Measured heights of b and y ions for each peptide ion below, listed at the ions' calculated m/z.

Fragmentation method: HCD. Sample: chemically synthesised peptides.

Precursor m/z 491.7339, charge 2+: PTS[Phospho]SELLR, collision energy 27
175.119,55 "y1"
199.108,83 "b2"
288.203,25 "y2"
366.106,38 "b3"
401.287,43 "y3"
453.138,3 "b4"
530.330,30 "y4"
582.181,21 "b5"
617.362,93 "y5"
695.265,9 "b6"
784.360,100 "y6"
808.349,7 "b7"
885.408,76 "y7"

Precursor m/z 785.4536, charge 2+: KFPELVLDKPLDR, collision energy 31
175.119,11 "y1"
276.171,9 "b2"
500.283,11 "y4"
534.824,9 "y9++"
599.346,3 "y10++"
628.378,29 "y5"
647.872,100 "y11++"
714.419,6 "b6"
721.406,23 "y12++"
743.405,14 "y6"
856.489,23 "y7"
942.529,6 "b8"
955.557,17 "y8"
1068.641,9 "y9"
1197.684,6 "y10"
1294.737,34 "y11"

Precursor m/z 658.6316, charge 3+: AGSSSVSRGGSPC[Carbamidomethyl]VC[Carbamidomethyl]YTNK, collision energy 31
129.066,38 "b2"
147.113,19 "y1"
216.098,20 "b3"
261.156,26 "y2"
303.130,6 "b4"
343.152,5 "y5++"
362.203,21 "y3"
472.702,3 "y7++"
521.228,67 "y8++"
525.267,20 "y4"
576.262,3 "b7"
595.765,6 "b13++"
685.297,52 "y5"
699.816,6 "y12++"
743.332,53 "y13++"
784.366,48 "y6"
792.867,75 "y14++"
836.383,100 "y15++"
846.406,6 "b10"
879.898,60 "y16++"
923.415,36 "y17++"
933.438,35 "b11"
944.396,21 "y7"
951.925,37 "y18++"
1041.449,24 "y8"
1242.524,6 "y11"

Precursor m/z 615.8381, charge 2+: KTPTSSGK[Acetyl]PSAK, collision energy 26
147.113,3 "y1"
218.150,2 "y2"
230.150,30 "b2"
402.235,13 "y4"
501.267,100 "y10++"
542.785,8 "b11++"
551.791,35 "y11++"
602.314,1 "b6"
629.362,5 "y6"
716.394,6 "y7"
803.426,11 "y8"
829.441,6 "b8"
904.473,5 "y9"
1001.526,75 "y10"
1084.563,4 "b11"
1102.574,13 "y11"

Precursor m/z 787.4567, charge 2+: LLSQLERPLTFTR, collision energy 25
175.119,58 "y1"
227.175,21 "b2"
276.167,5 "y2"
423.235,9 "y3"
442.266,16 "b4"
445.764,100 "y7++"
524.283,11 "y4"
555.350,9 "b5"
566.827,11 "y9++"
630.857,9 "y10++"
674.373,19 "y11++"
684.393,19 "b6"
700.401,9 "b12++"
730.915,7 "y12++"
734.420,77 "y6"
840.494,46 "b7"
890.521,32 "y7"
1050.631,7 "b9"
1151.678,11 "b10"
1298.747,9 "b11"
1399.794,40 "b12"